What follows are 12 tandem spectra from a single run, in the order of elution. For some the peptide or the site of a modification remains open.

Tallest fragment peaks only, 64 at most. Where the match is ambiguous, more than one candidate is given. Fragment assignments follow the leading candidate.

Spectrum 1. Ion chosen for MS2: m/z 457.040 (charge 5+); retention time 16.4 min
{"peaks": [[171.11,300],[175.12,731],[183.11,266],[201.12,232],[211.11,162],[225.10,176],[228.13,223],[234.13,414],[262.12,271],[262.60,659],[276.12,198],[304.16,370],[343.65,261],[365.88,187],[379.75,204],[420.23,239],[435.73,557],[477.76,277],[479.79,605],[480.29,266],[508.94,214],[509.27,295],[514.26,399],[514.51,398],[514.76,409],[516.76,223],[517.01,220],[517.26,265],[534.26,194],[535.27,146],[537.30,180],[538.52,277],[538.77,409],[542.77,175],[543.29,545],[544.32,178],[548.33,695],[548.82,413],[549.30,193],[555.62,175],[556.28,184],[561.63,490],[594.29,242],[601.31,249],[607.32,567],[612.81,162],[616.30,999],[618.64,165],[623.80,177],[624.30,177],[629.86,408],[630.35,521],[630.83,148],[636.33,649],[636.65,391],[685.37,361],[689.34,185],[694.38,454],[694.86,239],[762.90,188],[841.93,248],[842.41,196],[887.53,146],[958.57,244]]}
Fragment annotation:
  175.12 y(1) +R
  379.75 y(6)^2
  887.53 y(7) +E
  958.57 y(8) +A
  479.79 y(8)^2
  548.33 y(9)^2 +H
  365.88 y(9)^3
  629.86 y(10)^2 +Y
  420.23 y(10)^3
  694.38 y(11)^2 +E
  762.90 y(12)^2 +H
  508.94 y(12)^3
  841.93 y(14)^2 +GT
  561.63 y(14)^3
  607.32 y(15)^3 +H
  636.33 y(16)^3 +S
  228.13 b(2) +LN
  685.37 y(11)-H2O^2
  211.11 b(2)-NH3
Match: LNFSHGTHEYHAETIK(me2)NVR, 0.80

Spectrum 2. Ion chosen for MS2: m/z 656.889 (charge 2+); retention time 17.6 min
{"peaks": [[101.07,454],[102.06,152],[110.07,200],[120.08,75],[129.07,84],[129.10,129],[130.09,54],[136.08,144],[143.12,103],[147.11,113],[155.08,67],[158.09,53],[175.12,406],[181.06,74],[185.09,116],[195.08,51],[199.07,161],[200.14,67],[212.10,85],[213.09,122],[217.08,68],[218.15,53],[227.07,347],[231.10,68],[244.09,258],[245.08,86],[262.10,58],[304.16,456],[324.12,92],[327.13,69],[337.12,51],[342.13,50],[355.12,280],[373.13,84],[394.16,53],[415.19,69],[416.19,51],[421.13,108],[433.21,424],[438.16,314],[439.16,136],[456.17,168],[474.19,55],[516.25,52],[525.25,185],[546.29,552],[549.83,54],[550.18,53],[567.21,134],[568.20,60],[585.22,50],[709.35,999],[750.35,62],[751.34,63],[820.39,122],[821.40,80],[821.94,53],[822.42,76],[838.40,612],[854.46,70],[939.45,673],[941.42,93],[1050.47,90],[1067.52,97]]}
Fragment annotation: none made
Match: not identified

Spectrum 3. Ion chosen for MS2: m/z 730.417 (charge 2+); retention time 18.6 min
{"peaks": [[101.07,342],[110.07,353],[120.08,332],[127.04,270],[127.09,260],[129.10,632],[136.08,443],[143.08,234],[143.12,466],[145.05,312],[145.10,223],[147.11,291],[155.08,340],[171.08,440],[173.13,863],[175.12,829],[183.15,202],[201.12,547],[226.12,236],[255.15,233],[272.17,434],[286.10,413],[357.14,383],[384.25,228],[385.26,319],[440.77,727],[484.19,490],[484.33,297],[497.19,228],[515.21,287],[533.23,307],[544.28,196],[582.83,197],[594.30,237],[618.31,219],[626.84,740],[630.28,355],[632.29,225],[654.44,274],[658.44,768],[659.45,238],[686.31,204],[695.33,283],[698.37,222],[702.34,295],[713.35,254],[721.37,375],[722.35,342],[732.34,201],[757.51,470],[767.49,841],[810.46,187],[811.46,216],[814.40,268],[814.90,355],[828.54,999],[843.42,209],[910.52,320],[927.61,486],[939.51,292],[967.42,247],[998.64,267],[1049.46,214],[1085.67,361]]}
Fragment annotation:
  147.11 y(1) +K
  658.44 y(6)
  828.54 y(8) +AV
  927.61 y(9) +V
  998.64 y(10) +A
  1085.67 y(11) +S
  533.23 b(6)
  632.29 b(7) +V
  129.10 y(1)-H2O
  286.10 b(3)-H2O
  357.14 b(4)-H2O
  515.21 b(6)-H2O
  101.07 imm. Q
Match: DTSASAVAVGLK(me2)QGK, 0.35

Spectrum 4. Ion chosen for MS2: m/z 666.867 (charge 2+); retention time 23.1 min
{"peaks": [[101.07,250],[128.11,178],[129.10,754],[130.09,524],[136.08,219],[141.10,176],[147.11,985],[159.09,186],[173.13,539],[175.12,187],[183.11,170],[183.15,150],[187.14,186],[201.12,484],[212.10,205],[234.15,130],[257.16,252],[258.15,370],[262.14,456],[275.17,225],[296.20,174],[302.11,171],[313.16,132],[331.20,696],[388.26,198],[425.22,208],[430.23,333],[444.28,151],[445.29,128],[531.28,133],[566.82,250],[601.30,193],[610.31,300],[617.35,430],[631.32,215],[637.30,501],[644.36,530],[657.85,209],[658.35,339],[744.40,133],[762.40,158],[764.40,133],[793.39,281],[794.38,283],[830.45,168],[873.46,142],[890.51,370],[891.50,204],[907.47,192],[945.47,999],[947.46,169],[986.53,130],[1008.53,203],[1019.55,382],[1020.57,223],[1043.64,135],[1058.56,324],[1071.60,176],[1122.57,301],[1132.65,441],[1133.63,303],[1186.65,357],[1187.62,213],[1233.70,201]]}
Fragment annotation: none made
Match: unassigned

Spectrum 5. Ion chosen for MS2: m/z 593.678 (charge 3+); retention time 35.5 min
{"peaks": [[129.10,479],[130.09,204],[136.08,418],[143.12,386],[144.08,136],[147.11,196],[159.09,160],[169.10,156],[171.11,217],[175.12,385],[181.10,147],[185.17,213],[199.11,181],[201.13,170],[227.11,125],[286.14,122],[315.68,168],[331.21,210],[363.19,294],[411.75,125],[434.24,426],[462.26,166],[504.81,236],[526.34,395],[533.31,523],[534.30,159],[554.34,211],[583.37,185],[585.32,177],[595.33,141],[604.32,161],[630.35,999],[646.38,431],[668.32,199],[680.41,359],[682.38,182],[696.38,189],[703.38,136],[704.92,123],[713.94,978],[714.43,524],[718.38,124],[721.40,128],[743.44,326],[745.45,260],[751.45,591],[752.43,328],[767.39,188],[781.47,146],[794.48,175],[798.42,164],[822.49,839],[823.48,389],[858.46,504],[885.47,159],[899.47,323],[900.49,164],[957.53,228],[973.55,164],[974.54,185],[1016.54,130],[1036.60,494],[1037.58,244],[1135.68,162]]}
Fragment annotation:
  147.11 y(1) +K
  363.19 y(3) +SE
  462.26 y(4) +V
  630.35 y(6) +PA
  315.68 y(6)^2
  743.44 y(7) +L
  858.46 y(8) +D
  957.53 y(9) +V
  526.34 b(5)
  680.41 b(7) +PG
  751.45 b(8) +A
  822.49 b(9) +A
  411.75 b(9)^2
  1036.60 b(11) +VD
  752.43 b(16)^2
  129.10 y(1)-H2O
  130.09 y(1)-NH3
  286.14 AVD internal
Match: K(me)GVNLPGAAVDLPAVSEK, 0.85
Molecular formula: C79H135N21O25
Matched intensity: 38%
Source protein: Pyruvate kinase PKM (PKM, P14618)

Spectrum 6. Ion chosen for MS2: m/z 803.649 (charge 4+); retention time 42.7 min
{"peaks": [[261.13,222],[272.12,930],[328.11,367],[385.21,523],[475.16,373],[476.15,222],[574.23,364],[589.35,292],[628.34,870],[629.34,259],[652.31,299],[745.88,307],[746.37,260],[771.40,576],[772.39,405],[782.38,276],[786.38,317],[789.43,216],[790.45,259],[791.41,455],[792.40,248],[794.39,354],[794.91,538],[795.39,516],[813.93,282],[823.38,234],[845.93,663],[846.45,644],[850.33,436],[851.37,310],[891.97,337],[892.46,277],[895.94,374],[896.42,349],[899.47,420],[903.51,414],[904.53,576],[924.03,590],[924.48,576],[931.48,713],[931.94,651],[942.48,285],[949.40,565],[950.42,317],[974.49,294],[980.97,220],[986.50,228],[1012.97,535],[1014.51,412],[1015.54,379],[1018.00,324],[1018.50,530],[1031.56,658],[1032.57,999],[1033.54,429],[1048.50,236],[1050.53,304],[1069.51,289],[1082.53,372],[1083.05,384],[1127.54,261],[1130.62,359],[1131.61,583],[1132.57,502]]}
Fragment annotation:
  772.39 y(15)^2
  845.93 y(16)^2 +F
  974.49 y(19)^2 +TGV
  1018.00 y(20)^2 +S
  1082.53 y(21)^2 +E
  850.33 b(8)
  949.40 b(9) +V
  892.46 y(10)-NH3
  813.93 y(16)-CH4SO^2
  1050.53 y(21)-CH4SO^2
  1018.50 y(20)^2 M+1
Match: WGDAGAEYVVESTGVFTTM(ox)EK(me2)AGAHLQGGAK, 0.30

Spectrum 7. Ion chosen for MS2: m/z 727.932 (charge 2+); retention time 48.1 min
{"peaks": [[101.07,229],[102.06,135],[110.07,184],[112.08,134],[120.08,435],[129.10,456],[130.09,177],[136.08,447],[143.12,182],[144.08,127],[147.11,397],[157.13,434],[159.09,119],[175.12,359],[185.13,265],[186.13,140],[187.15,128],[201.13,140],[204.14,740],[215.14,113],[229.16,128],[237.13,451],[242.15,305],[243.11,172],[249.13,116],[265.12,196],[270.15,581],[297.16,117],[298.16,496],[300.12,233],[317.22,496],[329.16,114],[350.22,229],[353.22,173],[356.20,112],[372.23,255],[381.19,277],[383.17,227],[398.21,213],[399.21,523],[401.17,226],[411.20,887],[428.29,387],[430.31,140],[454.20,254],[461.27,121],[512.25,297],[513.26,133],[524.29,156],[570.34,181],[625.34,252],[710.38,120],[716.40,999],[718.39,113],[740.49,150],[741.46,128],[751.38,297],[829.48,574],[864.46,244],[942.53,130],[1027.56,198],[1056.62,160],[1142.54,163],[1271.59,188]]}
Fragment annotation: none made
Match: no reliable match

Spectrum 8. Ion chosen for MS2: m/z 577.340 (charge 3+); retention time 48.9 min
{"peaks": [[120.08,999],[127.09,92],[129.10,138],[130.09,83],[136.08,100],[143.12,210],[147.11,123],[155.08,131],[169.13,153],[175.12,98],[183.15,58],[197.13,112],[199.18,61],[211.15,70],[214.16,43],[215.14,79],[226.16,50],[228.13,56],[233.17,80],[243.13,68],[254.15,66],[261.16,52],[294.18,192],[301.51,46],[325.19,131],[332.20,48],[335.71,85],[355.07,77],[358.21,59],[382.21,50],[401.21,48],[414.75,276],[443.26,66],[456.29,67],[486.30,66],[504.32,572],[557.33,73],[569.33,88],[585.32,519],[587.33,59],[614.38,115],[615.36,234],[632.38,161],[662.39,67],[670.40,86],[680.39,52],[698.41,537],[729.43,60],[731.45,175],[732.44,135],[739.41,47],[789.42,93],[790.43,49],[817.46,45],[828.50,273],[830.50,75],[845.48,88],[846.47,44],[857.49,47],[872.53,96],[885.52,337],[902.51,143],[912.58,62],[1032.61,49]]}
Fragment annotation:
  147.11 y(1) +K
  294.18 y(2) +F
  504.32 y(4) +PL
  632.38 y(5) +Q
  731.45 y(6) +V
  828.50 y(7) +P
  414.75 y(7)^2
  885.52 y(8) +G
  443.26 y(8)^2
  456.29 b(4)
  585.32 b(5) +E
  698.41 b(6) +I
  845.48 b(7) +F
  902.51 b(8) +G
  129.10 y(1)-H2O
  130.09 y(1)-NH3
  615.36 y(5)-NH3
  680.39 b(6)-H2O
  557.33 a(5)
  127.09 GP-CO internal
  155.08 GP internal
  169.13 PV-CO internal
  183.15 PL-CO internal
  197.13 PV internal
  211.15 PL internal
  215.14 EI-CO internal
  233.17 IF-CO internal
  243.13 EI internal
  261.16 IF internal
  325.19 PVQ internal
  358.21 PLF internal
  120.08 imm. F
Match: IAK(me)EEIFGPVQPLFK, 0.60; alternatively IAKE(me)EIFGPVQPLFK, 0.20
The fragments leave the site open.

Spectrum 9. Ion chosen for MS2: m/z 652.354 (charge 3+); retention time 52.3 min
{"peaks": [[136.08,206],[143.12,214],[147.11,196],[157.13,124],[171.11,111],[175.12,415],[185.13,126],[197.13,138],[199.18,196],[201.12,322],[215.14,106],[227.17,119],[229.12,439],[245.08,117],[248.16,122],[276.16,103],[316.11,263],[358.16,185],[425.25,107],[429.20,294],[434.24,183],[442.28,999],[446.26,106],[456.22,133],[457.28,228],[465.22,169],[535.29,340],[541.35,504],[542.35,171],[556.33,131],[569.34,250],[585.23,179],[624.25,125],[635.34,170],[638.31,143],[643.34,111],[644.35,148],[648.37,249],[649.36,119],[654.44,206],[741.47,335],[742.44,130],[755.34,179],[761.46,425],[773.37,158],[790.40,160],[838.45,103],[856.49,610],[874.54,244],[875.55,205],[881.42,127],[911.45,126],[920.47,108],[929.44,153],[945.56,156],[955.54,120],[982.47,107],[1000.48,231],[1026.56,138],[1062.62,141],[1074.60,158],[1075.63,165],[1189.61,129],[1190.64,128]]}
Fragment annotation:
  175.12 y(1) +R
  442.28 y(4) +PIG
  541.35 y(5) +V
  654.44 y(6) +L
  741.47 y(7) +S
  856.49 y(8) +D
  955.54 y(9) +V
  929.44 b(8)
  465.22 b(8)^2
  1000.48 b(9) +A
  425.25 y(4)-NH3
  585.23 b(5)-H2O
  755.34 b(7)-H2O
  911.45 b(8)-H2O
  456.22 b(8)-H2O^2
  982.47 b(9)-H2O
Match: EPM(ox)QTGIK(fo)AVDSLVPIGR, 0.40

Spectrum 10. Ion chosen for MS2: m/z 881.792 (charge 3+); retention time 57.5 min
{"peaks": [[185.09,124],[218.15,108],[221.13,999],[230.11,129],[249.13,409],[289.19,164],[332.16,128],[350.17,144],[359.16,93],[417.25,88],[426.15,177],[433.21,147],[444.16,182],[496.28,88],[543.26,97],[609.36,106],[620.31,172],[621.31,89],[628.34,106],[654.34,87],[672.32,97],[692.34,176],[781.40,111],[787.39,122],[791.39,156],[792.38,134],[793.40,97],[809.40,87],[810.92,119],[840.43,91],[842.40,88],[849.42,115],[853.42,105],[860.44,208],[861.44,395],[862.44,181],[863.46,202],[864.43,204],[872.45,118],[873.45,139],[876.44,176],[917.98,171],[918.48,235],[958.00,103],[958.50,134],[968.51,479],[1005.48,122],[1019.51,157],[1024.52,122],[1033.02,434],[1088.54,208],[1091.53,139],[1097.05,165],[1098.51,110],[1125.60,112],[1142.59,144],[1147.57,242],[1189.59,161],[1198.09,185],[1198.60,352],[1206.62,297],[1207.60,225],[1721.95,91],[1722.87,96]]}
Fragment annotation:
  218.15 y(2) +AK
  289.19 y(3) +A
  417.25 y(4) +Q
  810.92 y(14)^2
  861.44 y(15)^2 +T
  917.98 y(16)^2 +I
  968.51 y(17)^2 +T
  1033.02 y(18)^2 +E
  1097.05 y(19)^2 +Q
  1147.57 y(20)^2 +T
  1198.09 y(21)^2 +T
  249.13 b(2) +TF
  350.17 b(3) +T
  1024.52 y(18)-NH3^2
  1088.54 y(19)-NH3^2
  1189.59 y(21)-NH3^2
  332.16 b(3)-H2O
  433.21 b(4)-H2O
  1005.48 b(9)-H2O
  221.13 a(2)
  230.11 TQ internal
  359.16 TQE internal
  918.48 y(16)^2 M+1
  1198.60 y(21)^2 M+1
Match: TFTTQETITNAETAK(me)EWFLQAAK, 0.50; alternatively TFTTQETITNAETAKE(me)WFLQAAK, 0.20; alternatively TFTTQETITNAE(me)TAKEWFLQAAK, 0.15
The fragments leave the site open.
Source protein: Glucose-6-phosphate isomerase (GPI, P06744)

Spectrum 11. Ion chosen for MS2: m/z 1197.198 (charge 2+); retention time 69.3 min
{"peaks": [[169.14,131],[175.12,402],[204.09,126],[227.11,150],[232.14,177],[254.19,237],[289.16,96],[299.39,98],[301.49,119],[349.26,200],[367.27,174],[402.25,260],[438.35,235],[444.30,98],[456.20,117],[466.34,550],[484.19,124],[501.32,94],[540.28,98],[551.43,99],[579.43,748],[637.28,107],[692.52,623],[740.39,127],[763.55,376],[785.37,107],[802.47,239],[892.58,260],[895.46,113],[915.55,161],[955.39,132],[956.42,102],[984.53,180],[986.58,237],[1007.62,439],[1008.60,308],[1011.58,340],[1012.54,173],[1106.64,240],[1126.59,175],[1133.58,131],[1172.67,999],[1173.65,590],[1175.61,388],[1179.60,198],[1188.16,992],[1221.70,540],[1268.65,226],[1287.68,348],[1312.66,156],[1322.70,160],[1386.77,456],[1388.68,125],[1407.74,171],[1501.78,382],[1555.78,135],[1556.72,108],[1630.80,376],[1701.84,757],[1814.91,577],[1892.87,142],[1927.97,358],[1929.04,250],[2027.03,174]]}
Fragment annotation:
  175.12 y(1) +R
  289.16 y(2) +N
  402.25 y(3) +L
  501.32 y(4) +V
  802.47 y(7) +STL
  915.55 y(8) +L
  986.58 y(9) +A
  1172.67 y(11) +GE
  1287.68 y(12) +D
  1386.77 y(13) +V
  1501.78 y(14) +D
  1630.80 y(15) +E
  1701.84 y(16) +A
  1814.91 y(17) +I
  254.19 b(2) +K(me2)P
  367.27 b(3) +L
  466.34 b(4) +V
  579.43 b(5) +I
  692.52 b(6) +I
  763.55 b(7) +A
  892.58 b(8) +E
  1007.62 b(9) +D
  1221.70 b(11) +VD
  349.26 b(3)-H2O
  1188.16 precursor-H2O^2
Match: K(me2)PLVIIAEDVDGEALSTLVLNR, 0.65; alternatively PK(me2)LVIIAEDVDGEALSTLVLNR, 0.10; alternatively (me2)-KPLVIIAEDVDGEALSTLVLNR, 0.05

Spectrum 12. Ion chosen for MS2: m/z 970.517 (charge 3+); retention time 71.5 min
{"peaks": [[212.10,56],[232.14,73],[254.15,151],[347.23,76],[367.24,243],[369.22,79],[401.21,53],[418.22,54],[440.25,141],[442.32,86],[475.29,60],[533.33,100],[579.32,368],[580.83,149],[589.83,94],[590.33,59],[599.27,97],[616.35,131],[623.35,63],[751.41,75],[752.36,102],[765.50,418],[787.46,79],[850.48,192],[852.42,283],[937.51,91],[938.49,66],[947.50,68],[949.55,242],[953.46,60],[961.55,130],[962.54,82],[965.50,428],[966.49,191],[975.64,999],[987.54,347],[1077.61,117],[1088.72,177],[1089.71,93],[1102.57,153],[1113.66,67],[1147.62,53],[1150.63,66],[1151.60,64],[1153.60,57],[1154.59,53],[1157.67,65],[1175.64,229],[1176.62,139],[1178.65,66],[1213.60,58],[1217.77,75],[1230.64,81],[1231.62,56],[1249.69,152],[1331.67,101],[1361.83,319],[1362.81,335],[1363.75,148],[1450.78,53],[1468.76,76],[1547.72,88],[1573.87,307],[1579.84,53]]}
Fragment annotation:
  347.23 y(3) +TVK
  533.33 y(5) +SV
  987.54 y(9)
  1102.57 y(10) +D
  1230.64 y(11) +Q
  1331.67 y(12) +T
  1547.72 y(14) +SE
  623.35 b(5)
  751.41 b(6) +Q
  850.48 b(7) +V
  949.55 b(8) +V
  475.29 b(8)^2
  1077.61 b(9) +Q
  1178.65 b(10) +T
  589.83 b(10)^2
  1249.69 b(11) +A
  1213.60 y(11)-NH3
  580.83 b(10)-H2O^2
  616.35 b(11)-H2O^2
Match: (fo)-RPLIDQVVQTALSETQDPEEVSVTVK, 0.55

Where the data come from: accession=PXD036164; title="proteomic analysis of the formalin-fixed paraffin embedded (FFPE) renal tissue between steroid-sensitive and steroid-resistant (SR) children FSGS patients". Sample source (organism): Homo sapiens. Conditions of this sample: material: kidney biopsy, formalin-fixed paraffin-embedded; clinical group: focal segmental glomerulosclerosis (children). Digested with trypsin. Mass spectrometer: Q Exactive HF. Fragmentation method: HCD.